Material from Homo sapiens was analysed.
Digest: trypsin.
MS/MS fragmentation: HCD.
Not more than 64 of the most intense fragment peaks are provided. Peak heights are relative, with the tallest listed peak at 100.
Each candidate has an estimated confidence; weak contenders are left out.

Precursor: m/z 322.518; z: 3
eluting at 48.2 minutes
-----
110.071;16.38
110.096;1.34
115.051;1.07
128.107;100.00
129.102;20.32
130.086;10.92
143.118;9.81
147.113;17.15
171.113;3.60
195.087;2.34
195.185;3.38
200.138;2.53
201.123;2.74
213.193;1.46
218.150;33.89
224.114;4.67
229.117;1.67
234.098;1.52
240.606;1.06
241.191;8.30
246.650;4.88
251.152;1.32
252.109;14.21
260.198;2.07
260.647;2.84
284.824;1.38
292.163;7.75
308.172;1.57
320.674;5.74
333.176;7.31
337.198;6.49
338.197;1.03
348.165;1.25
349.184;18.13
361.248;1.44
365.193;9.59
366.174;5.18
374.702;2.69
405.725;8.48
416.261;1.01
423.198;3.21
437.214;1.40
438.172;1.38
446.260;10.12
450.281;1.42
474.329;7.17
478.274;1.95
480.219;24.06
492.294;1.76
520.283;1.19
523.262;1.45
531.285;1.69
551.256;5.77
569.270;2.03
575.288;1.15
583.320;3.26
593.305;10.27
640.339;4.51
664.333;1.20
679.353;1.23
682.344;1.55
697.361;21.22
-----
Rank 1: [Acetyl]-ILGGHLDAK (confidence 0.99)
Explained intensity: 79%; Bond coverage: 8 of 8
Ion assignments:
147.113,y1
218.150,y2
333.176,y3
446.260,y4
583.320,y5
292.163,y5++
640.339,y6
320.674,y6++
697.361,y7
349.184,y7++
405.725,y8++
520.283,b5
260.647,b5++
374.702,b7++
129.102,y1-H2O
130.086,y1-NH3
200.138,y2-H2O
201.123,y2-NH3
679.353,y7-H2O
128.107,a1
241.191,a2
492.294,a5
115.051,int GG
143.118,int LG-CO
171.113,int LG
195.087,int GH
229.117,int LD
251.152,int HL
252.109,int GGH
308.172,int GHL
365.193,int LGGH
366.174,int HLD
423.198,int GHLD
437.214,int HLDA
110.071,imm H